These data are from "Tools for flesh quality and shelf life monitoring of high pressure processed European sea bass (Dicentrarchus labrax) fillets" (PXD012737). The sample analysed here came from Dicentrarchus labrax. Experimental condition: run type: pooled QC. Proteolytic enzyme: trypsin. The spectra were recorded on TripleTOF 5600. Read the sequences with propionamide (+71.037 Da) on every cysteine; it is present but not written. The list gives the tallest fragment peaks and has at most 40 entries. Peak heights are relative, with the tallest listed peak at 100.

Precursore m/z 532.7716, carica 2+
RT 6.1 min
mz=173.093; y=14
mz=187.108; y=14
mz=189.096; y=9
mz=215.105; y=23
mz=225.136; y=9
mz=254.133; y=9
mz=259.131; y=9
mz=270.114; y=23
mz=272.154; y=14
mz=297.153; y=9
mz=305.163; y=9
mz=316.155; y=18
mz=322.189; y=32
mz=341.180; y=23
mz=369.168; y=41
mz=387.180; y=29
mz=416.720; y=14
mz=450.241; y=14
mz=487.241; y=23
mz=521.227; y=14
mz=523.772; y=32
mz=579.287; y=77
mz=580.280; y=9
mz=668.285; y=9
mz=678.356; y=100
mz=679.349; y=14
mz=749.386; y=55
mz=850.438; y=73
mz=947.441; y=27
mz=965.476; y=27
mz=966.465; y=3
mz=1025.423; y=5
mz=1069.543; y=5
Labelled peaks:
m/z 322.189: y(2) +FR
m/z 450.241: y(3) +Q
m/z 579.287: y(4) +E
m/z 678.356: y(5) +V
m/z 749.386: y(6) +A
m/z 850.438: y(7) +T
m/z 965.476: y(8) +D
m/z 215.105: b(2) +VD
m/z 316.155: b(3) +T
m/z 387.180: b(4) +A
m/z 305.163: y(2)-NH3
m/z 416.720: y(7)-H2O²⁺
m/z 947.441: y(8)-H2O
m/z 187.108: a(2)
m/z 523.772: p-H2O²⁺
m/z 173.093: int(TA)
Rank 1: VDTAVEQFR [99%]
Mods: none
Molecular formula: C46H73N13O16
Theoretical neutral mass: 1063.5298 Da
Intensity explained: 71%
Backbone bonds with an ion: 7 of 8
Protein's organism: Dicentrarchus labrax